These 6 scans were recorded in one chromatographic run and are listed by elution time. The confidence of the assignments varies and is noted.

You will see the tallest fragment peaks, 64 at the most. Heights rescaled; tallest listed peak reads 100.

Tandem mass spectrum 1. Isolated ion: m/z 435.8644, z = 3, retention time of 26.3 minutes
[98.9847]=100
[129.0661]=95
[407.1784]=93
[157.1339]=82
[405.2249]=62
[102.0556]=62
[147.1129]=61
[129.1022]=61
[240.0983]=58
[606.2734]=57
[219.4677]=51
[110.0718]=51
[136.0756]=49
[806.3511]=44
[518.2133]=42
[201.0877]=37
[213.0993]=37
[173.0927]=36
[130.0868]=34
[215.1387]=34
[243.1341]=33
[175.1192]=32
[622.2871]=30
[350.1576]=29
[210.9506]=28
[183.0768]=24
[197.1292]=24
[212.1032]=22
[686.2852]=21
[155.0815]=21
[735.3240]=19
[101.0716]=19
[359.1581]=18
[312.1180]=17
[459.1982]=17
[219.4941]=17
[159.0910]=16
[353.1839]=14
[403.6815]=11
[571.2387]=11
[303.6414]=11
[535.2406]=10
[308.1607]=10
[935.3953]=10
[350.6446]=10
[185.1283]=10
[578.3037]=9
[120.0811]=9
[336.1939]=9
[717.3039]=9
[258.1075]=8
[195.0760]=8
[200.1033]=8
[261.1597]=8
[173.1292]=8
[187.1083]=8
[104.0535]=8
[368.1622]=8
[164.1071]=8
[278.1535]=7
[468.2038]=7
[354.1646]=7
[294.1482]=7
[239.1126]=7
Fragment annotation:
- y1 +H[Carbamidomethyl], 213.0993
- y2 +H, 350.1576
- y3 +G, 407.1784
- y4 +Q, 535.2406
- y5 +A, 606.2734
- y5++, 303.6414
- y6 +E, 735.3240
- y6++, 368.1622
- y7 +A, 806.3511
- y7++, 403.6815
- y8 +E, 935.3953
- y8++, 468.2038
- b2 +EQ, 258.1075
- y4-NH3, 518.2133
- y6-H2O, 717.3039
- y6-H2O++, 359.1581
- y8-H2O++, 459.1982
- b2-H2O, 240.0983
- b3-H2O, 353.1839
- b3-NH3, 354.1646
- a1, 102.0556
- immonium Q, 101.0716
- immonium H, 110.0718
Top candidate: EQLEAEAQGHH[Carbamidomethyl]
Probability correct: 90%
Error: -2.4 ppm; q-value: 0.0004; Taxon: Drosophila melanogaster; Order taken from the database: E1-Q2

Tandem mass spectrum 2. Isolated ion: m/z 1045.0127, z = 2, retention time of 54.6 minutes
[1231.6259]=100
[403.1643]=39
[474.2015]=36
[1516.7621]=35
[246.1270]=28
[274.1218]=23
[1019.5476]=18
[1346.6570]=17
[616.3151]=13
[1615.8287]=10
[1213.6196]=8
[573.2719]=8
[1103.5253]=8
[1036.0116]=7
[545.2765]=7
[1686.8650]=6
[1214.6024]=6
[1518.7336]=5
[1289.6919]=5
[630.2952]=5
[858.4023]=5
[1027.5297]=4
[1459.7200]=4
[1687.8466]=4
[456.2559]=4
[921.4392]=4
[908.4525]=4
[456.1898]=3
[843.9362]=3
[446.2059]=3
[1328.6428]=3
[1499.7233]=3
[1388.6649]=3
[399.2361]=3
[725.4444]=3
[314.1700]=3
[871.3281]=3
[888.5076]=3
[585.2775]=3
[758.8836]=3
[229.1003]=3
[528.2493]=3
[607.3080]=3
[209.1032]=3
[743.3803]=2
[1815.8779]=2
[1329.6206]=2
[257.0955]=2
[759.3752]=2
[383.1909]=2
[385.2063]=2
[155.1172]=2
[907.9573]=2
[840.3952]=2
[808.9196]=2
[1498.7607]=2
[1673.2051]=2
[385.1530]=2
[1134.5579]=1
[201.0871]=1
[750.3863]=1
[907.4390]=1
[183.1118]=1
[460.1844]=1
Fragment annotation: -
Top candidate: unidentified

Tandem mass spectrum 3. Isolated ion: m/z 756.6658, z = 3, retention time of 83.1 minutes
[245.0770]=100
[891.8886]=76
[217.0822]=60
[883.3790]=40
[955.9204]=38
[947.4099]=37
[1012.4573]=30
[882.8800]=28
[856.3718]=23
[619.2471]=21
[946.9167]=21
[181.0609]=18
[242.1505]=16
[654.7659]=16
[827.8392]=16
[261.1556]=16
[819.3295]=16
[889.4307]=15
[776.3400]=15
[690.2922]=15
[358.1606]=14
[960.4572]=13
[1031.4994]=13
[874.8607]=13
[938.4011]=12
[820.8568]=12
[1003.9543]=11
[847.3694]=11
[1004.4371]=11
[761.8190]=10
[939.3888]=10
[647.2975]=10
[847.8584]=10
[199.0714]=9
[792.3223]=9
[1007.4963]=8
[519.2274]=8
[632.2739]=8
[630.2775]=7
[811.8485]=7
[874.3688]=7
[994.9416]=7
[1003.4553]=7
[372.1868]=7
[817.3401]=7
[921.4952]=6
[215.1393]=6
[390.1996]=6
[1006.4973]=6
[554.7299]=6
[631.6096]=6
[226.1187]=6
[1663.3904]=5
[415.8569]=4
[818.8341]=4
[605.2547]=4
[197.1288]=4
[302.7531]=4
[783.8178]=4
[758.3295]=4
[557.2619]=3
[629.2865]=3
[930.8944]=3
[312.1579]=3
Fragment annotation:
- y2 +NK, 261.1556
- y3 +E, 390.1996
- y5 +QE, 647.2975
- y6 +E, 776.3400
- y7 +L, 889.4307
- y8 +A, 960.4572
- y9 +A, 1031.4994
- y14++, 820.8568
- y15++ +A, 856.3718
- y16++ +A, 891.8886
- y17++ +Q, 955.9204
- y18++ +L, 1012.4573
- b2 +DE, 245.0770
- b3 +L, 358.1606
- b5 +QA, 557.2619
- y3-H2O, 372.1868
- y5-H2O, 629.2865
- y5-NH3, 630.2775
- y6-H2O, 758.3295
- y14-H2O++, 811.8485
- y15-H2O++, 847.3694
- y15-NH3++, 847.8584
- y16-H2O++, 882.8800
- y16-NH3++, 883.3790
- y17-H2O++, 946.9167
- y17-NH3++, 947.4099
- y18-H2O++, 1003.4553
- y18-NH3++, 1003.9543
- a2, 217.0822
- int. LQ, 242.1505
Top candidate: DELQAALEEAEAALEQEENK, carrying a calcium ion in place of two protons (+37.947 Da) at an undetermined site
Probability correct: 90%

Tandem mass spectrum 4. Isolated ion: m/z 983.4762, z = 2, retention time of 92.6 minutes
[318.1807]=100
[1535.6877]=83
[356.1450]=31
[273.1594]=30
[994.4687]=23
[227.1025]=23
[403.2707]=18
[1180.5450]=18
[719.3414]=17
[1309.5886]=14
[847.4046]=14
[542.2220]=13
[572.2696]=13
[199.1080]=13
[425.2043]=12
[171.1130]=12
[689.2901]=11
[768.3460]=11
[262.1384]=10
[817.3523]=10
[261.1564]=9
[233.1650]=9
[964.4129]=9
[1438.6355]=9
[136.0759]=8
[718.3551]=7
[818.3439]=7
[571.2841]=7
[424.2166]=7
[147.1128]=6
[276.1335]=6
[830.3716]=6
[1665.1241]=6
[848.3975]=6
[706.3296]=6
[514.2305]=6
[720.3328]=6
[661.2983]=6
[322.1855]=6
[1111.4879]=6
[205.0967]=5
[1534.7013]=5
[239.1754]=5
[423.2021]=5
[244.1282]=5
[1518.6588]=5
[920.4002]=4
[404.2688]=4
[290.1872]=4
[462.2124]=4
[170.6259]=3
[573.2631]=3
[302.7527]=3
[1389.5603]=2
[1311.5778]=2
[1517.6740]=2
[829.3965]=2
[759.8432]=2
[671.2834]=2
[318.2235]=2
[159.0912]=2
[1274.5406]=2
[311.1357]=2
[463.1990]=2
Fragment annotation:
- y1 +K, 147.1128
- y2 +N[Deamidated], 262.1384
- y3 +Y, 425.2043
- y4 +F, 572.2696
- y5 +F, 719.3414
- y6 +Q, 847.4046
- y7 +F, 994.4687
- y8 +W, 1180.5450
- y9 +E, 1309.5886
- y10 +E, 1438.6355
- y11 +P, 1535.6877
- y11++, 768.3460
- b2 +LG, 171.1130
- b3 +F, 318.1807
- y2-H2O, 244.1282
- y6-NH3, 830.3716
- y11-H2O, 1517.6740
- y11-NH3, 1518.6588
- a3, 290.1872
- int. PE-CO, 199.1080
- int. GF, 205.0967
- int. PE, 227.1025
- int. FQ, 276.1335
- int. PEE, 356.1450
- int. FQF, 423.2021
- int. WFQ, 462.2124
- int. EWF, 463.1990
- int. PEEW, 542.2220
- int. PEEWF, 689.2901
- int. PEEWFQ, 817.3523
- immonium Y, 136.0759
- immonium W, 159.0912
Top candidate: LGFLPEEWFQFFYN[Deamidated]K
Probability correct: 90%
Error: +1.5 ppm; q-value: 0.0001; Taxon: Drosophila melanogaster; Order taken from the database: L1-G2

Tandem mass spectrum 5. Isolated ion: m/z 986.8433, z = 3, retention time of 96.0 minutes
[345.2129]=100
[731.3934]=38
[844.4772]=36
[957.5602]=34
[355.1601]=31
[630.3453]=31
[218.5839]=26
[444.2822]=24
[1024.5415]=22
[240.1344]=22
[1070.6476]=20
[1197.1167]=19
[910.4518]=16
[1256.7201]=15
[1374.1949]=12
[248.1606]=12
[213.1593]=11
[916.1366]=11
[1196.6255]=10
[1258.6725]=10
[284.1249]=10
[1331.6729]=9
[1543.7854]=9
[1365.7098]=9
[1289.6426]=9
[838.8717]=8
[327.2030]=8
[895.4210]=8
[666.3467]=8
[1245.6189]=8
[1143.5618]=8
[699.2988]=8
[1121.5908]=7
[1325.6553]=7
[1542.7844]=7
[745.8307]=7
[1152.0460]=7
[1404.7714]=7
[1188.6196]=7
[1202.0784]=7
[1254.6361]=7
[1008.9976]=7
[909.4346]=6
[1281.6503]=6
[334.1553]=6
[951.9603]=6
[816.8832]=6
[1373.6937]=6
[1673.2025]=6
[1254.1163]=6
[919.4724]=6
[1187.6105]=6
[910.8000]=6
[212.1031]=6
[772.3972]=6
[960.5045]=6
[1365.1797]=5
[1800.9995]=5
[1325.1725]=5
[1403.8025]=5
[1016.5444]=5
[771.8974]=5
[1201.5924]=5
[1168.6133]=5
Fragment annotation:
- y2 +TK, 248.1606
- y3 +P, 345.2129
- y4 +V, 444.2822
- y6 +GE, 630.3453
- y7 +T, 731.3934
- y8 +L, 844.4772
- y9 +L, 957.5602
- y10 +L, 1070.6476
- y11 +W, 1256.7201
- y12 +F, 1403.8025
- y16++, 919.4724
- y18++ +PL, 1024.5415
- y23++, 1254.1163
- y24++ +A, 1289.6426
- y25++ +A, 1325.1725
- y26++ +P, 1373.6937
- b2 +VL, 213.1593
- b12, 1121.5908
- y3-H2O, 327.2030
- y22-H2O++, 1187.6105
- y23-NH3++, 1245.6189
- y26-NH3++, 1365.1797
- int. PAA, 240.1344
- int. FW, 334.1553
- int. PAAD, 355.1601
- y26++ 13C, 1374.1949
Top candidate: VLPAADGGTEPLPEGLFWLLLTGEVPTK plus a calcium ion in place of two protons (+37.947 Da), site not determined
Probability correct: 90%

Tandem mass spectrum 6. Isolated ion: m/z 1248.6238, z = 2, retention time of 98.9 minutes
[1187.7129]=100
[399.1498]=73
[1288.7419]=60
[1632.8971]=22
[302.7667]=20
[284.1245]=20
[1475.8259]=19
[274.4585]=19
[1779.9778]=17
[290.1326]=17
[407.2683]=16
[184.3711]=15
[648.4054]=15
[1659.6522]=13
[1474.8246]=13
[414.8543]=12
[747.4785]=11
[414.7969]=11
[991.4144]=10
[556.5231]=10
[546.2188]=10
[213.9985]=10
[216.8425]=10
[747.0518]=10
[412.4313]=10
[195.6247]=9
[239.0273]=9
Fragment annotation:
- y3 +FLK, 407.2683
- y6 +AGL, 648.4054
- y7 +V, 747.4785
- y11, 1187.7129
- y12 +T, 1288.7419
- y13 +W, 1474.8246
- y15 +GT, 1632.8971
- y16 +F, 1779.9778
- a2, 290.1326
- int. PDA, 284.1245
- int. PDAD, 399.1498
- int. PDADF, 546.2188
- y13 13C, 1475.8259
Top candidate: WMPDADFGTWTPLTEVAGLFLK picked at isotope +1
Probability correct: 90%
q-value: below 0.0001; Taxon: Drosophila melanogaster; Order taken from the database: W1-D6, G8-T9, P12-E15, A17-L19, F20-K22

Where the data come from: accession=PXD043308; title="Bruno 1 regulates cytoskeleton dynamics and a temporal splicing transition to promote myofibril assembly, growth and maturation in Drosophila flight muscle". Sampled organism(s): Drosophila melanogaster. Sample conditions: material: flight muscle. Protein cleavage by trypsin. How were the spectra acquired? On Q Exactive HF, using HCD.